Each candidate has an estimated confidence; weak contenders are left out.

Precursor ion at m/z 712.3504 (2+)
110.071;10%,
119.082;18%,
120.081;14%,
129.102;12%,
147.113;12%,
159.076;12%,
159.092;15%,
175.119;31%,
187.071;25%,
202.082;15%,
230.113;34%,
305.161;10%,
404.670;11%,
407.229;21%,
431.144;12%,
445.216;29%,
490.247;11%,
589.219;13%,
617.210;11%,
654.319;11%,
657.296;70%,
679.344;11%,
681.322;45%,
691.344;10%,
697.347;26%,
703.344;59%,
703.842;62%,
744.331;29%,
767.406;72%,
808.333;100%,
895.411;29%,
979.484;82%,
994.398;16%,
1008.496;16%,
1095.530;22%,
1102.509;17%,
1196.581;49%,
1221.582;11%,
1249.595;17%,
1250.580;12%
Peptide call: SNSRPDLASSSFR [99%]
Modified residues: none
Molecular formula: C58H94N20O22
Monoisotopic mass: 1422.6852 Da
Mass error: +0.8 ppm
Bond coverage: 6 of 12
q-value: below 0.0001
Neutral mass: 1422.686 Da
Stretches of unproven order: S1-N2, S3-R4, P5-D6, A8-S11
Assignments:
979.484,y9
767.406,y7
657.296,b6
703.842,prec-17^2
703.344,prec-18^2
175.119,y1
445.216,b4
1249.595,b12
1102.509,b11
202.082,b2
120.081,Imm-F
159.076,internal AS
1221.582,a12
490.247,y9^2
654.319,y6
305.161,y2-17
Probable second peptide in the scan: TQTSITDNSAPYK (2+, m/z 713.35): y1 147.113, b2 230.113, y3 407.229, y6 679.344, y8 895.411, y9 1008.496, y10 1095.530, y11 1196.581

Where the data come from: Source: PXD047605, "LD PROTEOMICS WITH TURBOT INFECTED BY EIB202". The sample under study is from Scophthalmus maximus. Conditions of this sample: material: liver lipid droplets; time: 48 hours post-injection; treatment: PBS injection (control). The digesting enzyme was trypsin. Fragmentation was carried out by HCD, with Q Exactive HF as the instrument.